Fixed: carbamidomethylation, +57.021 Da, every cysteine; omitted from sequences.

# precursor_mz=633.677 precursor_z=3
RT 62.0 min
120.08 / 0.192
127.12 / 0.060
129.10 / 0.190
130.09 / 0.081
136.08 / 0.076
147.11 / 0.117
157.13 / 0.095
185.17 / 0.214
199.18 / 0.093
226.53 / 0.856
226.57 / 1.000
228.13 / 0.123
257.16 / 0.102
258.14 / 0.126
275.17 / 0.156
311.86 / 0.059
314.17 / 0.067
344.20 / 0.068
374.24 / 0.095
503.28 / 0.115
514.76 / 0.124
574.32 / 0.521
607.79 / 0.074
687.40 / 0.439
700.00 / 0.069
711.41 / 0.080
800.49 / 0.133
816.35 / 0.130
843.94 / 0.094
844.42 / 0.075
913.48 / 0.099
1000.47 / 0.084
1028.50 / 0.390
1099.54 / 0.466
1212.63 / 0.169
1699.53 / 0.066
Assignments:
129.10	y1-H2O
130.09	y1-NH3
147.11	y1
228.13	b2
257.16	y2-H2O
258.14	y2-NH3
275.17	y2
344.20	y6++
503.28	y4
574.32	y5
687.40	y6
1212.63	b11
Top candidate: [Acetyl]-GKSQSKLSPEQLADLQK, probability 90%
Modified residues: acetylation on the N-terminus
Molecular formula: C81H139N23O29
Calculated mass: 1898.0109 Da
Matched intensity: 32%
Bond coverage: 6 of 16
Measured neutral mass: 1898.009 Da

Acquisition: Sample origin: Fomitopsis pinicola. Proteins were proteolysed with trypsin. MS/MS acquired on Orbitrap Exploris 480.